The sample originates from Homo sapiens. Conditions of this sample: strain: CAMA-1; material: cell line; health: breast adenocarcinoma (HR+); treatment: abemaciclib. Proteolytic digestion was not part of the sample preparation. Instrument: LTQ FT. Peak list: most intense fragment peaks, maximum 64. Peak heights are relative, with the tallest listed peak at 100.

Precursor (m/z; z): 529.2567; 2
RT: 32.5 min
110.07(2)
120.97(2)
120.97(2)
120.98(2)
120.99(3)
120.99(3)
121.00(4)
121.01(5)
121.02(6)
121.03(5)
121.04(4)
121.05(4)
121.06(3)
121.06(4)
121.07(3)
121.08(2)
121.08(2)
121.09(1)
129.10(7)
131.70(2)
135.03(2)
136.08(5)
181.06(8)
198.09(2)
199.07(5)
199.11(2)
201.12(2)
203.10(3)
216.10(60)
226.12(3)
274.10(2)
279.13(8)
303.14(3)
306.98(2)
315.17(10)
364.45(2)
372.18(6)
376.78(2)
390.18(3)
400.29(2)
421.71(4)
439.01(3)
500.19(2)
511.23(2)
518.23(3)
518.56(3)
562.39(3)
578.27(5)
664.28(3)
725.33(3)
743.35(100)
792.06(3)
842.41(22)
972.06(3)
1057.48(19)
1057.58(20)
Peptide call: SQVPQQSHF - confident
Mods: none; Formula: C46H68N14O15; Bonds covered: 5 of 8; Observed mass: 1056.499 Da; Stretches of unproven order: S1-Q2, P4-Q5, H8-F9
Assignments: 110.07 -> imm(H), 198.09 -> b2-H2O+, 199.07 -> b2-NH3+, 216.10 -> b2+, 226.12 -> PQ internal, 303.14 -> y2+, 315.17 -> b3+, 372.18 -> y6++, 390.18 -> y3+, 421.71 -> y7++, 518.23 -> y4+, 578.27 -> PQQSH internal, 725.33 -> y6-H2O+, 743.35 -> y6+, 842.41 -> y7+